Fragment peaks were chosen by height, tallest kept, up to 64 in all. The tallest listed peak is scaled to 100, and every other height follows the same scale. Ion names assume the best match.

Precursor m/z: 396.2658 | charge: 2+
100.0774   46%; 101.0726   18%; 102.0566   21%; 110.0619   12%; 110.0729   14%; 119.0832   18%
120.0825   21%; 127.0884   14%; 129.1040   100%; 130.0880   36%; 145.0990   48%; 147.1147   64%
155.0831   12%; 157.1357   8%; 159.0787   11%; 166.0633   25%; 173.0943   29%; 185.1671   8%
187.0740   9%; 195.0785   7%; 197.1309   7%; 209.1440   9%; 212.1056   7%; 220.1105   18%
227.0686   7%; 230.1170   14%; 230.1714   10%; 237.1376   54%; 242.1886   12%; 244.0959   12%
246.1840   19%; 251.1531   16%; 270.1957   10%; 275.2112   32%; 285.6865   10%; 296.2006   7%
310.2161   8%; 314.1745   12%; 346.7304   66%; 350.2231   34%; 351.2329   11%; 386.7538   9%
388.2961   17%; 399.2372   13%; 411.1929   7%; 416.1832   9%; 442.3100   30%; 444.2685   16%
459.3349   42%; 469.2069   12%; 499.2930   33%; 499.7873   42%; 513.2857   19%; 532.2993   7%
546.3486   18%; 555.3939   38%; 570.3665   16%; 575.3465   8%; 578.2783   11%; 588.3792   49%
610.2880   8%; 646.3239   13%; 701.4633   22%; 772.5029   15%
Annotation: imm H at 110.0729, y1-H2O at 129.1040, y1-NH3 at 130.0880, y1 at 147.1147, a2 at 209.1440, b2 at 237.1376, y2 at 246.1840, PVV internal at 296.2006, LPV internal at 310.2161, y6++ at 346.7304, b3 at 350.2231, y4 at 442.3100, b5 at 546.3486, y5 at 555.3939
Candidate: VHLPVVK
Probability correct: 99%
PTMs: none
Calculated monoisotopic mass: 790.5065 Da
Measured neutral mass: 790.517 Da
Residues whose order the peaks leave open: P4-V5
Apparently also in the isolation window: ATQDALEALKK/3 at m/z 396.57, with b2 at 173.0943, y2 at 275.2112, y3 at 388.2961, b4 at 416.1832, y4 at 459.3349, y5 at 588.3792, y6 at 701.4633, y7 at 772.5029

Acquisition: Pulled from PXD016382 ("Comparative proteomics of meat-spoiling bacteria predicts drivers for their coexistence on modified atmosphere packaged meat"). Conditions of this sample: material: bacterial cells; medium: meat simulation medium; time: exponential growth phase. Digest: trypsin. Instrument: Q Exactive HF-X, HCD.